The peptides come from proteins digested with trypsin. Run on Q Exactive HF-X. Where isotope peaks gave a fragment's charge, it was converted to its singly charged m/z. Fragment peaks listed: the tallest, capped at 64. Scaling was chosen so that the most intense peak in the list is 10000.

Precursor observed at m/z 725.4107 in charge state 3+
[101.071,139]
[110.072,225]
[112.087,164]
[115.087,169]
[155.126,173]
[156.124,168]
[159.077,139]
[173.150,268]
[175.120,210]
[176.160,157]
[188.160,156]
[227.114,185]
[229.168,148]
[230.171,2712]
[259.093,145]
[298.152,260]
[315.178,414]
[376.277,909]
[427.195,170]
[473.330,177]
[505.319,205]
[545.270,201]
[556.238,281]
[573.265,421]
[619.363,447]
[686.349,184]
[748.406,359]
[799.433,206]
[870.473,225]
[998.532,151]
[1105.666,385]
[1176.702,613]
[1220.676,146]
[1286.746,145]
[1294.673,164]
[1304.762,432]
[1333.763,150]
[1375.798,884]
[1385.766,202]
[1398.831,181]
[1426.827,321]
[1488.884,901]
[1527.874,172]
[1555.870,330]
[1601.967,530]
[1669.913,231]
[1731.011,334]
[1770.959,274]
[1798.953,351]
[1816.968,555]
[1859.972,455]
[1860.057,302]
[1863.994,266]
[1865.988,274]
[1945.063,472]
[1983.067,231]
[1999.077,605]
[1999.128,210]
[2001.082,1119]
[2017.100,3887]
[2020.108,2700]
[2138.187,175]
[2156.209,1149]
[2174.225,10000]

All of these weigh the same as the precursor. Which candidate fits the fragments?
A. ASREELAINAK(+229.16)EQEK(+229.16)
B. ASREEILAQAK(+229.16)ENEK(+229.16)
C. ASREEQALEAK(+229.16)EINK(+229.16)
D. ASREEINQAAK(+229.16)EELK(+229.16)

Select B (ASREEILAQAK(+229.16)ENEK(+229.16)). The b and y ion matches total 14 for A, 23 for B, 8 for C and 10 for D.

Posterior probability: 99%
Fragment annotation:
376.277  y1
505.319  y2
619.363  y3
748.406  y4
1105.666  y5
1176.702  y6
1304.762  y7
1375.798  y8
1488.884  y9
1601.967  y10
1731.011  y11
1860.057  y12
159.077  b2
315.178  b3
573.265  b5
686.349  b6
799.433  b7
870.473  b8
998.532  b9
1426.827  b11
1555.870  b12
1669.913  b13
1798.953  b14
1286.746  y7-18
1999.128  y13-17
298.152  b3-17
427.195  b4-17
556.238  b5-17
545.270  a5
1398.831  a11
1527.874  a12
1770.959  a14
2174.225  parent
101.071  imm Q
112.087  imm R-17
230.171  intact tag